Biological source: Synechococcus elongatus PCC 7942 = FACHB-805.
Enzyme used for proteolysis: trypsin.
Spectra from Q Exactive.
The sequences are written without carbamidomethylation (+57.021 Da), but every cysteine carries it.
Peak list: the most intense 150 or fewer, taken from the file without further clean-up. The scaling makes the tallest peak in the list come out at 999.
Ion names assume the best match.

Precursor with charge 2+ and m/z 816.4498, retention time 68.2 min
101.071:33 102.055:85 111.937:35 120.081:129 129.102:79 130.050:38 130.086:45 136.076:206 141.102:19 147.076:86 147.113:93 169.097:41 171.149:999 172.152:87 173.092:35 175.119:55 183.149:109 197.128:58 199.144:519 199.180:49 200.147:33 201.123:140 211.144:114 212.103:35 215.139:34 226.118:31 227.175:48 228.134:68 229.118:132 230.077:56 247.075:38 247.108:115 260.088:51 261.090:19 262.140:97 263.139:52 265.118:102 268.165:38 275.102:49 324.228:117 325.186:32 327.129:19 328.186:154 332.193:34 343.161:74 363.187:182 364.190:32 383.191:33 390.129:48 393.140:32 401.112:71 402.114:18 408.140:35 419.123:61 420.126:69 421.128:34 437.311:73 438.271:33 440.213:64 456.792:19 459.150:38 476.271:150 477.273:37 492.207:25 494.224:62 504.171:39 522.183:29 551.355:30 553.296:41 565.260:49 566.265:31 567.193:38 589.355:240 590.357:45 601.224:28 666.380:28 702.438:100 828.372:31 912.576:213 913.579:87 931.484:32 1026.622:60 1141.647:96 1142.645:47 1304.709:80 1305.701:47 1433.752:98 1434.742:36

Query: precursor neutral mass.
The neutral mass is 1630.885 Da, from (m/z − 1.00728) × 2.

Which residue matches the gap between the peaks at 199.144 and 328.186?
gap=129.042; residue=glutamate (E); residue mass=129.043

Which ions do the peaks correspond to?
147.113,y1
262.140,y2
363.187,y3
476.271,y4
589.355,y5
702.438,y6
912.576,y8
456.792,y8^2
1026.622,y9
1141.647,y10
1304.709,y11
1433.752,y12
199.144,b2
328.186,b3
129.102,y1-H2O
130.086,y1-NH3
171.149,a2
183.149,internal PL-CO
197.128,internal LT-H2O
199.180,internal LI-CO
201.123,internal VE-CO
211.144,internal PL
212.103,internal NP
215.139,internal LT
227.175,internal LI
229.118,internal VE
230.077,internal DN
324.228,internal PLI
325.186,internal NPL
327.129,internal DNP
390.129,internal EYD-H2O
393.140,internal YDN
408.140,internal EYD
437.311,internal PLIL
438.271,internal NPLI
440.213,internal DNPL
522.183,internal EYDN
102.055,immonium E
136.076,immonium Y
172.152,a2 13C
200.147,b2 13C
364.190,y3 13C
477.273,y4 13C
590.357,y5 13C
913.579,y8 13C
1142.645,y10 13C

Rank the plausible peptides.
VVEYDNPLILLTDK (99%)